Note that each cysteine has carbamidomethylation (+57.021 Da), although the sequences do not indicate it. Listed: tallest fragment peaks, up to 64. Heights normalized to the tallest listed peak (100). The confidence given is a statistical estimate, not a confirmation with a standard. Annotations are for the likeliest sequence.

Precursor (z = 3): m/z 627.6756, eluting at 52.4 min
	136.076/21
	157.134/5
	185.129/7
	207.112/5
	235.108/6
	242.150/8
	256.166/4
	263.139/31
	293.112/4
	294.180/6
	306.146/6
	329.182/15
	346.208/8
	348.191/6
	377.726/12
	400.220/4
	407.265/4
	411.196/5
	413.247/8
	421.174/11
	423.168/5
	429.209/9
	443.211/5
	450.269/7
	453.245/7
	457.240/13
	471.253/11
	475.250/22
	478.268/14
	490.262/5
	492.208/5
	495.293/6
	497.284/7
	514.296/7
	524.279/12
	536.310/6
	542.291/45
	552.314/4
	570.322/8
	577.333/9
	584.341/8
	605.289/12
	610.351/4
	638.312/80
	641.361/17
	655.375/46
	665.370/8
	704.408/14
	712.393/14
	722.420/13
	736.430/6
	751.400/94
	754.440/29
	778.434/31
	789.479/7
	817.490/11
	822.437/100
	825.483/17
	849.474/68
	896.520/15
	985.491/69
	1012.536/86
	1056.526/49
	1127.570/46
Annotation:
ion	m/z
Imm-Y	136.076
a2	157.134
b2	185.129
internal AY-CO	207.112
internal AY	235.108
internal GAL	242.150
b3	256.166
internal YE	293.112
internal AAY	306.146
y3-NH3	329.182
y3	346.208
internal YAL	348.191
internal YEQ	421.174
b6-H2O	453.245
y4-H2O	457.240
b6	471.253
y4	475.250
internal YEQA	492.208
a7	514.296
b7-H2O	524.279
b7	542.291
y5	638.312
b8	655.375
b9-H2O	736.430
y6	751.400
b9	754.440
y7	822.437
b10	825.483
b11	896.520
y8	985.491
y9	1056.526
y10	1127.570
Candidates, best first:
- IAAASGALVAAYALYEQAK (very high, 99%)
Share of listed intensity explained: 64%; Bonds covered: 13 of 18; Protein match: C-22 sterol desaturase (PPAR00522_LOCUS12747, A0A7S0V0I1)

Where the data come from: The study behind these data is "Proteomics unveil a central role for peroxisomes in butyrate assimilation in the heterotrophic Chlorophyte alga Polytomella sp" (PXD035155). The sample was prepared from Polytomella sp. SAG 198.80. Conditions of this sample: strain: SAG 198.80; material: cells; medium: HBP medium with butyrate (1 gC/L); time: exponential growth phase. Protein digestion was performed with trypsin. Acquisition instrument: Q Exactive HF.